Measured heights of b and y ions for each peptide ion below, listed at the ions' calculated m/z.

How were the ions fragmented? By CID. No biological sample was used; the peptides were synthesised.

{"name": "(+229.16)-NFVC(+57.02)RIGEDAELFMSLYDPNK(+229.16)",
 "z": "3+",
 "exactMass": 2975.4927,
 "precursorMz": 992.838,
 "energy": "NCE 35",
 "mass_to_charge": [344.213, 376.276, 433.234, 489.777, 490.319, 491.282, 587.371, 590.350, 598.813, 603.319, 660.832, 696.351, 702.398, 728.889, 760.872, 793.410, 817.414, 828.929, 865.462, 886.442, 890.948, 906.482, 950.964, 956.468, 978.546, 979.474, 999.984, 1019.566, 1036.016, 1056.526, 1065.578, 1076.587, 1114.067, 1138.058, 1194.082, 1195.572, 1196.618, 1205.630, 1243.616, 1301.119, 1317.151, 1320.657, 1343.687, 1456.771, 1520.736, 1633.821, 1656.850],
 "rel": [24, 193, 24, 36, 60, 36, 879, 48, 12, 48, 157, 24, 145, 48, 96, 36, 205, 36, 229, 36, 169, 48, 120, 181, 145, 48, 145, 24, 24, 193, 108, 24, 12, 229, 24, 1000, 843, 24, 60, 48, 24, 36, 48, 24, 24, 24, 36],
 "ann": ["b1", "y1", "y5(2+)", "y6(2+)", "y2", "b2", "y3", "b3", "y8(2+)", "b8(2+)", "b9(2+)", "b10(2+)", "y4", "y10(2+)", "b11(2+)", "y11(2+)", "b12(2+)", "y12(2+)", "y5", "y13(2+)", "b13(2+)", "b5", "y14(2+)", "b14(2+)", "y6", "y15(2+)", "b15(2+)", "b6", "y16(2+)", "b16(2+)", "y7", "b7", "y17(2+)", "b17(2+)", "y18(2+)", "b18(2+)", "y8", "b8", "y19(2+)", "b20(2+)", "y20(2+)", "b9", "y9", "y10", "b11", "b12", "y12"]}

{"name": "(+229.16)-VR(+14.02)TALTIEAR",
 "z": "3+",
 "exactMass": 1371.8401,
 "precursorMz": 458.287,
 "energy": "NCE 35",
 "mass_to_charge": [175.119, 246.156, 250.181, 300.705, 329.239, 336.224, 375.199, 437.753, 443.290, 488.283, 499.832, 564.353, 589.330, 599.871, 600.403, 702.414, 773.452, 885.572],
 "rel": [70, 780, 30, 30, 20, 30, 50, 30, 110, 50, 230, 1000, 80, 60, 150, 20, 10, 20],
 "ann": ["y1", "y2", "b2(2+)", "b3(2+)", "b1", "b4(2+)", "y3", "y8(2+)", "b6(2+)", "y4", "b7(2+)", "b8(2+)", "y5", "b9(2+)", "b3", "y6", "y7", "b6"]}

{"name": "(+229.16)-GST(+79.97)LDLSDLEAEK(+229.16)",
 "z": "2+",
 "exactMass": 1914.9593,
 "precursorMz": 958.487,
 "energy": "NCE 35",
 "mass_to_charge": [287.192, 374.224, 376.276, 505.318, 555.238, 567.316, 576.355, 624.830, 668.322, 681.372, 705.398, 771.879, 783.349, 815.395, 818.482, 896.433, 933.509, 983.465, 1020.541, 1098.492, 1133.625, 1211.576, 1248.652, 1340.618, 1361.736, 1411.656, 1540.698, 1542.750, 1629.782],
 "rel": [30, 90, 540, 200, 100, 10, 380, 30, 150, 50, 220, 470, 610, 80, 790, 390, 240, 70, 370, 410, 1000, 170, 330, 120, 620, 60, 140, 90, 20],
 "ann": ["b1", "b2", "y1", "y2", "b3", "y8(2+)", "y3", "y9(2+)", "b4", "y10(2+)", "y4", "y11(2+)", "b5", "y12(2+)", "y5", "b6", "y6", "b7", "y7", "b8", "y8", "b9", "y9", "b10", "y10", "b11", "b12", "y11", "y12"]}

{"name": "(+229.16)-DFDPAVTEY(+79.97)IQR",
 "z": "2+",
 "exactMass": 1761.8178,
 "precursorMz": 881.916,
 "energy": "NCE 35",
 "mass_to_charge": [303.178, 345.197, 492.266, 607.292, 636.287, 659.291, 704.345, 709.821, 775.382, 788.334, 874.451, 889.382, 975.498, 988.450, 1059.487, 1104.541, 1156.540, 1271.567, 1418.635, 1588.713],
 "rel": [20, 90, 40, 1000, 10, 60, 30, 10, 70, 30, 50, 70, 30, 30, 50, 30, 970, 40, 60, 30],
 "ann": ["y2", "b1", "b2", "b3", "y10(2+)", "y4", "b4", "y11(2+)", "b5", "y5", "b6", "y6", "b7", "y7", "y8", "b8", "y9", "y10", "y11", "b11"]}